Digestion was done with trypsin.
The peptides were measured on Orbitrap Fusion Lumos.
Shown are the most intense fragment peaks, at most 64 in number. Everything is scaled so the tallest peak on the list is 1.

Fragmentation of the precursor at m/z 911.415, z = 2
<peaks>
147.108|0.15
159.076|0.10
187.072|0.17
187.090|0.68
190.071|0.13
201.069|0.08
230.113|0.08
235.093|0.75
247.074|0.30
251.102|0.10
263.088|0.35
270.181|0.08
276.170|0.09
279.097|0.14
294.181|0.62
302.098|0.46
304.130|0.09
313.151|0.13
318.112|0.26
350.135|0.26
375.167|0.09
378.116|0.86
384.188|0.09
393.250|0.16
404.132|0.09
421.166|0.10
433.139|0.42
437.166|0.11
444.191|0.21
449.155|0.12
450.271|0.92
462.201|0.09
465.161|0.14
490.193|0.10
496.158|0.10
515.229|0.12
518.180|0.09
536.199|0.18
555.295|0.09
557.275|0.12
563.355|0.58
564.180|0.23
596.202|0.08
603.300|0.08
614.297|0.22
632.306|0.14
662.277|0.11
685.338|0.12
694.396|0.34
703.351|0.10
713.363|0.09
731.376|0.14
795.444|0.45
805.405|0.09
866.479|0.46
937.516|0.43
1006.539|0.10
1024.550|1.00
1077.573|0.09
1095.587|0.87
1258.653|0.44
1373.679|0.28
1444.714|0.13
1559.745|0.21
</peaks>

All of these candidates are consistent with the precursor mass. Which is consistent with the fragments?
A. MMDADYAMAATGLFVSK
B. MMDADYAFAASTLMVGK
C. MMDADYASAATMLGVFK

Select C (MMDADYASAATMLGVFK). The matched b and y ions number 10 for A, 10 for B and 18 for C.

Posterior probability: 0.99
Matched peaks:
159.076,int(AS)
187.072,int(DA)
230.113,int(ASA)
235.093,a2
247.074,int(MD)
251.102,int(DY-CO)
263.088,b2
270.181,int(LGV)
276.170,y2-H2O
279.097,int(DY)
294.181,y2
302.098,int(DAD)
304.130,int(ATM)
318.112,int(MDA)
350.135,int(ADY)
375.167,int(AATM)
378.116,b3
393.250,y3
433.139,int(MDAD)
437.166,int(DYAS)
449.155,b4
450.271,y4
465.161,int(DADY)
563.355,y5
564.180,b5
694.396,y6
795.444,y7
866.479,y8
937.516,y9
1006.539,y10-H2O
1024.550,y10
1077.573,y11-H2O
1095.587,y11
1258.653,y12
1373.679,y13
1444.714,y14
1559.745,y15